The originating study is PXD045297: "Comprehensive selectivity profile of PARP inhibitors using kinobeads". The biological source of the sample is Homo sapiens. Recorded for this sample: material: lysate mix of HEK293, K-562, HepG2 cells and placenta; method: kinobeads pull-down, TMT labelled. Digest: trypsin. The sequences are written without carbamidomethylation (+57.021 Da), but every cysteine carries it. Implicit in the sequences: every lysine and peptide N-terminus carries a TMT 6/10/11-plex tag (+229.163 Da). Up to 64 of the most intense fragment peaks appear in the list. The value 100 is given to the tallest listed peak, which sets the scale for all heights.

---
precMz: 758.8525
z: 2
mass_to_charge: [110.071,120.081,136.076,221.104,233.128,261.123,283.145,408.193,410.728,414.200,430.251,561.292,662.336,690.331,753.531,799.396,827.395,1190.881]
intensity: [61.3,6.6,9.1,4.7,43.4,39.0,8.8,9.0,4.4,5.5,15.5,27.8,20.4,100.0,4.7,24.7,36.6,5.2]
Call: EAMEHPYFYT
ID confidence: 0.65
Alternative assignments: none of these - 0.35
Neutral mass: 1515.690 Da
Ion assignments:
| m/z | ion |
|---|---|
| 110.071 | imm. H |
| 120.081 | imm. F |
| 136.076 | imm. Y |
| 233.128 | internal-PY-CO |
| 261.123 | internal-PY |
| 408.193 | internal-PYF |
| 414.200 | b5^2+ |
| 430.251 | b2 |
| 561.292 | b3 |
| 662.336 | a4 |
| 690.331 | b4 |
| 799.396 | a5 |
| 827.395 | b5 |